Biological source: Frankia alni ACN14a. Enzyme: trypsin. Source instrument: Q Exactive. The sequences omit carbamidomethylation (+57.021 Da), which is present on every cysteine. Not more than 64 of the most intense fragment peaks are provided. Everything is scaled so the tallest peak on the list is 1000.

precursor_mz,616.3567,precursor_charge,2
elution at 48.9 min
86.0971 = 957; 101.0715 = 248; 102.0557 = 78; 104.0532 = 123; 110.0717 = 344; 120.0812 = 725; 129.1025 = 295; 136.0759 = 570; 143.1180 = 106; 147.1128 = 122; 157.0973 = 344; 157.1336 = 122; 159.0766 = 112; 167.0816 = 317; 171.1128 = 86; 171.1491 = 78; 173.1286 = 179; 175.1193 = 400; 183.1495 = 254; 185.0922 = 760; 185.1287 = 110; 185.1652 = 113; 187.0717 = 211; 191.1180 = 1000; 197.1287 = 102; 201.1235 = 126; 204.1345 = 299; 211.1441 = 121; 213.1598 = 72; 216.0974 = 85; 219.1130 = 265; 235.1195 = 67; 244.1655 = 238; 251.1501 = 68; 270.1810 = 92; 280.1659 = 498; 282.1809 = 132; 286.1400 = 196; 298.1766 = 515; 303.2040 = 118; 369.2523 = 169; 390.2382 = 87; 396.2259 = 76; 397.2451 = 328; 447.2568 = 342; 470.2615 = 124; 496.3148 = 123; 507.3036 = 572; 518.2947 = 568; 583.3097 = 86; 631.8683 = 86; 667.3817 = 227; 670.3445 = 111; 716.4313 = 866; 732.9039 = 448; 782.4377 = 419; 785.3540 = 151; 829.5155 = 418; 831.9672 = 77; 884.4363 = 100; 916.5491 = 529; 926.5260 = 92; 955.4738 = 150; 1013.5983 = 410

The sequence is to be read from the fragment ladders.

With m/z 616.3567 and charge 2+, the precursor has a neutral mass of 1230.699 Da.

Stepping through the y ions from the C-terminus, beginning from water plus a proton (19.018):
y1 147.1128: +128.0950 = K
y2 204.1345: +57.0217 = G
y3 303.2040: +99.0695 = V
y4 390.2382: +87.0342 = S
y5 447.2568: +57.0186 = G
y6 518.2947: +71.0379 = A
y8 716.4313: +198.1366 = a gap consistent with V + V
y9 829.5155: +113.0842 = L/I
y10 916.5491: +87.0336 = S
y11 1013.5983: +97.0492 = P
Remainder from the last y ion to MH+: 218.11 = a gap that may be A + F (this step gives no order)

From these steps alone: (218.11 Da)PSL(198.1366 Da)AGSVGK. L is written for L/I.

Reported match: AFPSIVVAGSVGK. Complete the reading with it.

Gap 218.11 -> AF (218.106)
Gap 198.1366 -> VV (198.137)
Peptide mass: 1230.697 Da (calculated).

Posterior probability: 99%
Explained peaks:
147.1128 y1 +K
204.1345 y2 +G
303.2040 y3 +V
390.2382 y4 +S
447.2568 y5 +G
518.2947 y6 +A
716.4313 y8 +VV
829.5155 y9 +I
916.5491 y10 +S
1013.5983 y11 +P
507.3036 y11^2
219.1130 b2 +AF
129.1025 y1-H2O
191.1180 a2
143.1180 int VA-CO
157.0973 int VG
167.0816 int PS-H2O
171.1128 int VA
173.1286 int SI-CO
185.0922 int PS
185.1652 int IV-CO
201.1235 int SI
213.1598 int IV
216.0974 int AGS
270.1810 int VVA
280.1659 int PSI-H2O
298.1766 int PSI
397.2451 int PSIV
496.3148 int PSIVV
86.0971 imm. L/I
120.0812 imm. F